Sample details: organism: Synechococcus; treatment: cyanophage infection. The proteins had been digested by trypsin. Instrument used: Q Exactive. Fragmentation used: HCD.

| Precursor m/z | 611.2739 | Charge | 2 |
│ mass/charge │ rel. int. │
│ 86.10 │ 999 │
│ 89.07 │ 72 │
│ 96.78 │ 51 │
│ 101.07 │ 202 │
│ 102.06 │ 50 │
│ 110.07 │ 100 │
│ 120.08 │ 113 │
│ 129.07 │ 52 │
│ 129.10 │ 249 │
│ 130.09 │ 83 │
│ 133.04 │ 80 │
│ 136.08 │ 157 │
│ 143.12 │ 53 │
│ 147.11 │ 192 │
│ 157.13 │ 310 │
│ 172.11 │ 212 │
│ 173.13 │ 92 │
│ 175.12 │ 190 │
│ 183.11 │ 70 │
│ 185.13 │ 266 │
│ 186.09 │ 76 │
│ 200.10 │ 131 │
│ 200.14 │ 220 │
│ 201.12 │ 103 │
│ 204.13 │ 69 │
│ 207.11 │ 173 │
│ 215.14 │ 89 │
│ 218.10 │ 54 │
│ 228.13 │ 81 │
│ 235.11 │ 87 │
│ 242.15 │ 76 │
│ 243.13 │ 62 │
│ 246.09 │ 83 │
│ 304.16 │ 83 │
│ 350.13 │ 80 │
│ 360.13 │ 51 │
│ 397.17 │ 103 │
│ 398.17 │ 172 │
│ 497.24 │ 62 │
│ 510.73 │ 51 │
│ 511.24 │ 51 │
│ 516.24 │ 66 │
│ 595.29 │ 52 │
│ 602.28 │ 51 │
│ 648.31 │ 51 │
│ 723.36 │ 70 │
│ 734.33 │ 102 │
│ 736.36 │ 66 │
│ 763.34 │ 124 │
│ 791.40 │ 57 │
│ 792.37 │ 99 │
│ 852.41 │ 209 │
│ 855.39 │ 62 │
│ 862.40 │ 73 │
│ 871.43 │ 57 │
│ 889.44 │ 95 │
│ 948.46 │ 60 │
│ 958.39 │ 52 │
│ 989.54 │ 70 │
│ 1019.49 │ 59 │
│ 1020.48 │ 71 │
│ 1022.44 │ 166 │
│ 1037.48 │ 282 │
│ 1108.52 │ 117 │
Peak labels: 175.12 (y1+ +R); 304.16 (y2+ +E); 648.31 (y5+ +LC[+57.0215]A); 763.34 (y6+ +D); 862.40 (y7+ +V); 1022.44 (y8+ +C[+57.0215]); 129.07 (b1+ +[+57.0215]-A); 200.10 (b2+ +A); 360.13 (b3+ +C[+57.0215]); 101.07 (a1+); 172.11 (a2+); 86.10 (immonium L/I); 102.06 (immonium E); 133.04 (immonium C(cam))
Call: [+57.0215]-AAC[+57.0215]VDLC[+57.0215]AER 85%; alternatively another sequence or form 15%
Molecular formula: C47H80N16O18S2 | Precursor error: +4.5 ppm | Bond coverage: 7 of 9